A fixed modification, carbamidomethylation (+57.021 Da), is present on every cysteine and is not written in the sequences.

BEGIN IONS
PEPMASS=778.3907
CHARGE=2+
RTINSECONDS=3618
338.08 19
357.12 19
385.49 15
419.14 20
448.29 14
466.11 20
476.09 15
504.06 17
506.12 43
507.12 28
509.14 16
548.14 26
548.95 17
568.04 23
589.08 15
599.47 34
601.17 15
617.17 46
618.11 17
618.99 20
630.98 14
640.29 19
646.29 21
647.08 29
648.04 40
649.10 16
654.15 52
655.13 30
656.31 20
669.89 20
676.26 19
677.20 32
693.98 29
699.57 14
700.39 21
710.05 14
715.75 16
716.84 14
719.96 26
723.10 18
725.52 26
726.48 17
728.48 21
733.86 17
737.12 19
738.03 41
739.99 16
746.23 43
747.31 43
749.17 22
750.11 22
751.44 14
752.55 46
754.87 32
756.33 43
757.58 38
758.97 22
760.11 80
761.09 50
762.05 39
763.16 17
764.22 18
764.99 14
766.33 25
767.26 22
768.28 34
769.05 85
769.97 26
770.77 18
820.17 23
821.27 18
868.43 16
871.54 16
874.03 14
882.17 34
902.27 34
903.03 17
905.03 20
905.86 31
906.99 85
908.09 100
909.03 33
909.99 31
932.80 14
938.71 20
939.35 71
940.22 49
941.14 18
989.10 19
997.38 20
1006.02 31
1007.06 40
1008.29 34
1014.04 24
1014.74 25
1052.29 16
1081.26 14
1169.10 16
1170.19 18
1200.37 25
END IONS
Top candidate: DQIFIGDISTQYR - 98%
Calculated monoisotopic mass: 1554.7678 Da | Precursor mass error: -0.6 ppm | Intensity explained: 19% | Cleavages seen: 8 of 12 | Stretches of unproven order: D1-I3, S9-T10, Y12-R13
Fragment ions: 338.08 -> y2, 357.12 -> b3, 466.11 -> y3, 476.09 -> a4, 504.06 -> b4, 617.17 -> b5, 618.11 -> b5 13C, 654.15 -> y5, 767.26 -> y6, 769.05 -> parent-18^2+, 882.17 -> y7, 902.27 -> b8, 939.35 -> y8, 940.22 -> y8 13C, 1052.29 -> y9

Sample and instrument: The protease here was trypsin. The data were collected using CID fragmentation. Fragments were measured at unit resolution, so match them within 0.5 m/z.